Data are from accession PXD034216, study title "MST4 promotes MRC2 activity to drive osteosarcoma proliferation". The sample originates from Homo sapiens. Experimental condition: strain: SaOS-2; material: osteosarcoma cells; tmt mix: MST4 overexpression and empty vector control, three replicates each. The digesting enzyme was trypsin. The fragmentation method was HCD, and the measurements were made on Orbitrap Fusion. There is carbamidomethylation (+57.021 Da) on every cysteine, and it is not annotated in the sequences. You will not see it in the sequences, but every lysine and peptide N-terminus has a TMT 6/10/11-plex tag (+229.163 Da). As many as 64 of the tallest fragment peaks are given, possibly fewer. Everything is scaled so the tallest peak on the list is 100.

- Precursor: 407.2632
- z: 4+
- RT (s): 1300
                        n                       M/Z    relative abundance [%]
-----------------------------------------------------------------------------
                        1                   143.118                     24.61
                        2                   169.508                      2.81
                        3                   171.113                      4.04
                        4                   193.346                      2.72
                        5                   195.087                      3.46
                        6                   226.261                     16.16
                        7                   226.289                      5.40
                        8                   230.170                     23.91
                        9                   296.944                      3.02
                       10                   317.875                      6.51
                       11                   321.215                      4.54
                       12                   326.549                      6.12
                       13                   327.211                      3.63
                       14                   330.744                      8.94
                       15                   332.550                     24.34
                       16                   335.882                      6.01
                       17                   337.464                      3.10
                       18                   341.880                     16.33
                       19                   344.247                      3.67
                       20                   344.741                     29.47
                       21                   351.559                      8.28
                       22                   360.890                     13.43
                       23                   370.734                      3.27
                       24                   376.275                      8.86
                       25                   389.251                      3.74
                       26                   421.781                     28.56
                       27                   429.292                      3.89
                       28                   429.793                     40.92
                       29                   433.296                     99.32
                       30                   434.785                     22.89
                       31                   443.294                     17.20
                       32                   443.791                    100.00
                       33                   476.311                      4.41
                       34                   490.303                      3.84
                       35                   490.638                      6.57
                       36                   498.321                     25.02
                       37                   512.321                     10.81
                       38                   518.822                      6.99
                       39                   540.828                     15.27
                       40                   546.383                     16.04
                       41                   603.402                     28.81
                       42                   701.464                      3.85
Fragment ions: int. GI-CO at 143.118, int. GI at 171.113, int. HG at 195.087, intact tag at 230.170, b5(3+) at 341.880, b2(2+) at 344.741, b6(3+) at 360.890, y5(2+) at 370.734, y1 at 376.275, y2 at 433.296, b4-H2O(2+) at 434.785, b4(2+) at 443.791, b5(2+) at 512.321, b6(2+) at 540.828, y3 at 546.383, y4 at 603.402
Plausible peptides: {"TKPTHGIGK": "99%"}
Calculated monoisotopic mass: 1625.0233 Da; Backbone bonds with an ion: 6 of 8; Protein's organism: Homo sapiens; Observed mass: 1625.024 Da